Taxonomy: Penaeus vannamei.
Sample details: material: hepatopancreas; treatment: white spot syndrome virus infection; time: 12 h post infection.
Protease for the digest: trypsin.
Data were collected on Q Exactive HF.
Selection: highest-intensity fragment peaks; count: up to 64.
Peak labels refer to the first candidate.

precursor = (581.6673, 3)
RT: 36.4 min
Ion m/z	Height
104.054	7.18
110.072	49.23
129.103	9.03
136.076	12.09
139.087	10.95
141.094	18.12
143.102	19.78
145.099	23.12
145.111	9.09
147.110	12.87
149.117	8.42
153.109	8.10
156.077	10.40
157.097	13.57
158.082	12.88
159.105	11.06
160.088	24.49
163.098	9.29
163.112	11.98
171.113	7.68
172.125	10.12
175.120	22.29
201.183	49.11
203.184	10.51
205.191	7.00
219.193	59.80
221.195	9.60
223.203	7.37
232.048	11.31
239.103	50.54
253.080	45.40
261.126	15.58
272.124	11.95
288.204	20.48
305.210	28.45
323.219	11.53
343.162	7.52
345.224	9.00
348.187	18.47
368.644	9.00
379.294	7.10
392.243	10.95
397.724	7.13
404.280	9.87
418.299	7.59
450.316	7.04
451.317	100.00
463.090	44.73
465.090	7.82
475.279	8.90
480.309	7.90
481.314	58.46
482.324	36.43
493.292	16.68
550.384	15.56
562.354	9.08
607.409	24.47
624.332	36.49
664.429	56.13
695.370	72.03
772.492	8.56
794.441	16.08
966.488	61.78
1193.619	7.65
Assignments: y1 +K[iTRAQ8plex] (451.317); y2 +V (550.384); y3 +G (607.409); y4 +G (664.429); y7²⁺ +GDL (475.279); b1 +[iTRAQ8plex]-S (392.243); b2 +T (493.292); b3 +M (624.332); b4 +A (695.370); b5 +V (794.441); b7 +GD (966.488); b10 +LGG (1193.619); int VGD (272.124); int AVGD (343.162); M immonium (104.054)
Leading candidate: [iTRAQ8plex]-STMAVGDLGGVK[iTRAQ8plex]
How sure: 99%
Formula: C61[13C]14H131N19[15N]2O23S | Calculated monoisotopic mass: 1741.9858 Da | Error: -3.3 ppm | Intensity explained: 34% | Bonds covered: 10 of 11 | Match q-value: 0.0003 | Protein's organism: Penaeus vannamei | Neutral mass: 1741.980 Da | Order taken from the database: G6-D7